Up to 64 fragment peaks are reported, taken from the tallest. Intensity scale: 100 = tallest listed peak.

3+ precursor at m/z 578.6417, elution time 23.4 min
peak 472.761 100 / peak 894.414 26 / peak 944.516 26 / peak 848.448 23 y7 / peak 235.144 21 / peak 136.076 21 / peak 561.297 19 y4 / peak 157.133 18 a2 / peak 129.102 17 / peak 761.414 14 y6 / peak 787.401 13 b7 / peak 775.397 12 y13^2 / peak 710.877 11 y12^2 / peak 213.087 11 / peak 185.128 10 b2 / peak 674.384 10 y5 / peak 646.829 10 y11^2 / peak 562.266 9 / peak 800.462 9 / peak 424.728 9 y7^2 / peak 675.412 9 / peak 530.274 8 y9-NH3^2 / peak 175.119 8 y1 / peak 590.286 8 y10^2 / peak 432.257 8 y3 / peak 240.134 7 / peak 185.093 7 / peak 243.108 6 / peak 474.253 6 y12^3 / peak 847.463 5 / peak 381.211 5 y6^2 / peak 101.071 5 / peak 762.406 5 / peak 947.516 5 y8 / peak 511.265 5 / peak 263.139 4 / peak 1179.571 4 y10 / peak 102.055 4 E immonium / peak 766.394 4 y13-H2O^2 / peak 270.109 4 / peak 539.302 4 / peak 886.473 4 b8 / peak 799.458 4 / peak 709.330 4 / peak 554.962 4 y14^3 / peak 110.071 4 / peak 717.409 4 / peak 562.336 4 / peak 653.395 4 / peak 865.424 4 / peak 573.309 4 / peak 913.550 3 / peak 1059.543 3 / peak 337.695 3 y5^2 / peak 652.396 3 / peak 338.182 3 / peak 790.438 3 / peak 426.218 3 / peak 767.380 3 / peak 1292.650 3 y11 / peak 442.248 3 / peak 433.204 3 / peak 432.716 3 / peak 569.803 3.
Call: ALEKLCEVSSLEKER
ID confidence: 99%
Runners-up: n/a
Modified residues: none | Formula: C73H128N20O26S | Calculated monoisotopic mass: 1732.9029 Da | Error: +0.2 ppm | Share of listed intensity explained: 38% | Bond coverage: 12 of 14 | Source protein: Cytochrome B561 (Amuc_2130, B2UPR1) | Residues: 103-117 | Species: Akkermansia muciniphila | Residues whose order the peaks leave open: C6-E7, K13-E14

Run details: The biological source of the sample is Akkermansia muciniphila ATCC BAA-835. Experimental condition: strain: MucT (ATCC BAA-835); material: cells; medium: basal medium; treatment: vehicle control; time: 21 h. Digestion was done with trypsin. The fragmentation method was HCD, and the measurements were made on Orbitrap Exploris 480.